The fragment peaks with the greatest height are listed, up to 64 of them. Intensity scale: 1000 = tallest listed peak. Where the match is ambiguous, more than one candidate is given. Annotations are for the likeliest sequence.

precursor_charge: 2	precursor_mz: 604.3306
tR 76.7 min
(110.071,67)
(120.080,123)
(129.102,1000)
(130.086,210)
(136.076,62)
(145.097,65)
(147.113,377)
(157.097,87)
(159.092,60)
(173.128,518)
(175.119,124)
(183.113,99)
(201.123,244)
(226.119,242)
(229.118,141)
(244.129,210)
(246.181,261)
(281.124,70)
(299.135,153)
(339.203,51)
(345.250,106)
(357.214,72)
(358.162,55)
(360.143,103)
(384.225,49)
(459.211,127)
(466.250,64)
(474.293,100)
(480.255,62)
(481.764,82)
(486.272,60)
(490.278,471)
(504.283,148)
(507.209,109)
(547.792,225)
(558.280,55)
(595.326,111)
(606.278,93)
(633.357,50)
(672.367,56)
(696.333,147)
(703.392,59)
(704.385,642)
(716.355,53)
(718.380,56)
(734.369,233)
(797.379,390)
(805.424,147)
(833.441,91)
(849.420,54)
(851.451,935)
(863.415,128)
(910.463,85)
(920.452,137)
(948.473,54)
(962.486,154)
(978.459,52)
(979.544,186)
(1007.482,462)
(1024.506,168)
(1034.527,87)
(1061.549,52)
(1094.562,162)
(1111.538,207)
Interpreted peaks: 129.102 [y(1)-18], 851.451 [y(7)], 704.385 [y(6)], 490.278 [y(8)^2+], 147.113 [y(1)], 246.181 [y(2)], 201.123 [a(2)], 734.369 [b(6)], 547.792 [y(9)^2+], 244.129 [internal DK], 130.086 [y(1)-17], 979.544 [y(8)], 1094.562 [y(9)], 962.486 [b(8)], 504.283 [b(4)], 229.118 [b(2)], 863.415 [b(7)], 459.211 [internal TEEV], 120.080 [Imm-F], 595.326 [precursor-18^2+], 507.209 [internal FTEE], 345.250 [y(3)], 360.143 [internal TEE], 474.293 [y(4)], 833.441 [y(7)-18], 481.764 [y(8)-17^2+], 357.214 [b(3)], 486.272 [b(4)-18], 358.162 [internal EEV], 716.355 [b(6)-18], 1061.549 [b(9)], 339.203 [b(3)-18]
Rank 1: LDKFTEEVVK, confident, 99%
Mods: none
Backbone bonds with an ion: 8 of 9
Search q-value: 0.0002
Precursor neutral mass: 1206.647 Da

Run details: organism=Homo sapiens. Recorded for this sample: material: retinal pigment epithelium, organelle-enriched fraction; clinical group: no AMD (Minnesota Grading System stage 1). The protease here was trypsin. Instrument | Orbitrap Fusion Lumos.